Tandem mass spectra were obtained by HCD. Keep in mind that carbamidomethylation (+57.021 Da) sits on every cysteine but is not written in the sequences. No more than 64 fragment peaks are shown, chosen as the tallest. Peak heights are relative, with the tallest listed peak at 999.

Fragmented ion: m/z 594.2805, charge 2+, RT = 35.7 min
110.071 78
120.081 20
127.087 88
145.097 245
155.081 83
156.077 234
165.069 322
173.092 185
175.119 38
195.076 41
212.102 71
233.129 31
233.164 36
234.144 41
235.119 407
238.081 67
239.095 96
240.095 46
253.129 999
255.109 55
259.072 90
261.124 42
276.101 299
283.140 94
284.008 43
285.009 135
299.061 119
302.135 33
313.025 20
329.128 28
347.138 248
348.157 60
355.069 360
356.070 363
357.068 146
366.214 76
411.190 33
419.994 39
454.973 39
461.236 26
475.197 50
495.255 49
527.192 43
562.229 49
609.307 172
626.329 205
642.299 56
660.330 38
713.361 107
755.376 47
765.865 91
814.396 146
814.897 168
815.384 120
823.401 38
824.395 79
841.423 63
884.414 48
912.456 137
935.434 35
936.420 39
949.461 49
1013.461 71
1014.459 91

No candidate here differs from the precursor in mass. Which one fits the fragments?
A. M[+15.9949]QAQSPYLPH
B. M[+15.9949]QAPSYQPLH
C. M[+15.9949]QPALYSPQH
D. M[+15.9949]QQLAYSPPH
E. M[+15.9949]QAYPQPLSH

M[+15.9949]QAQSPYLPH, option A.

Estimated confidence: high
Peaks accounted for: 110.071 Imm-H; 156.077 y1; 212.102 b2-CH4SO; 235.119 y2-H2O; 253.129 y2; 259.072 b2-NH3; 276.101 b2; 283.140 b3-CH4SO; 329.128 b3-H2O; 347.138 b3; 348.157 int. SPY; 366.214 y3; 461.236 int. SPYL; 475.197 b4; 562.229 b5; 626.329 y5; 713.361 y6; 824.395 y7-NH3; 841.423 y7; 912.456 y8; 935.434 b8